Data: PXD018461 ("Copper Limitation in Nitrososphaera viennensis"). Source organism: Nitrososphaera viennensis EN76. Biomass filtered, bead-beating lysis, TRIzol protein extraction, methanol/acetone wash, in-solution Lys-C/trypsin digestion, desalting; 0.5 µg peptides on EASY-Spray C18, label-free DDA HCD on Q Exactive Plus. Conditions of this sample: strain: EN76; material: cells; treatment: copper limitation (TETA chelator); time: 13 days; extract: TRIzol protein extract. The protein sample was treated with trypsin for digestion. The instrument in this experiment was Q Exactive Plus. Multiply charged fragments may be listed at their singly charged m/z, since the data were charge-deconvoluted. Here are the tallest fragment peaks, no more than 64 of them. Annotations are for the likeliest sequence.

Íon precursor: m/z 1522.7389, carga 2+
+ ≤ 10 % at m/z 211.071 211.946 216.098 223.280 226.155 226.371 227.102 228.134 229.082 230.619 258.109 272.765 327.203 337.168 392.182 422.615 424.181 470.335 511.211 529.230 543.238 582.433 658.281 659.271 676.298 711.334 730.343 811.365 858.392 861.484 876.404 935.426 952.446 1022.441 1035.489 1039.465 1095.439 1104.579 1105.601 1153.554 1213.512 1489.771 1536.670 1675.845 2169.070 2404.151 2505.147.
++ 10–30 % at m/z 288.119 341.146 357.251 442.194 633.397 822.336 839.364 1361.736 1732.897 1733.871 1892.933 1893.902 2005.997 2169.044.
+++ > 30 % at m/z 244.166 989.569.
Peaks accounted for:
y2 +PK 244.17
y3 +I 357.25
y4 +L 470.34
y5 +Y 633.40
y9 989.57
y10 +D 1104.58
y13 +GTV 1361.74
y14 +Q 1489.77
y15 +W 1675.85
y16 +G 1732.90
y17 +C[Carbamidomethyl] 1892.93
y18 +I 2006.00
y19 +Y 2169.07
b8 876.40
b9 +Y 1039.47
y2-H2O 226.16
b7-H2O 711.33
b8-H2O 858.39
b9-NH3 1022.44
int(NT) 216.10
int(PE) 227.10
int(PEN) 341.15
int(LDY) 392.18
int(TPEN) 442.19
int(PENTSF) 676.30
Top candidate: VTPENTSFYIC[Carbamidomethyl]GWQGTVDGALDYLIPK
ID confidence: 0.99
Theoretical neutral mass: 3043.4637 Da; Bond coverage: 13 of 26; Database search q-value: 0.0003; From protein: Putative FAD/NAD(P)-binding oxidoreductase (NVIE_007970, A0A060HP89); Residues: 232-258; Protein's organism: Nitrososphaera viennensis; Residues the ladder does not order: V1-F8, G15-V17, G19-D22, P26-K27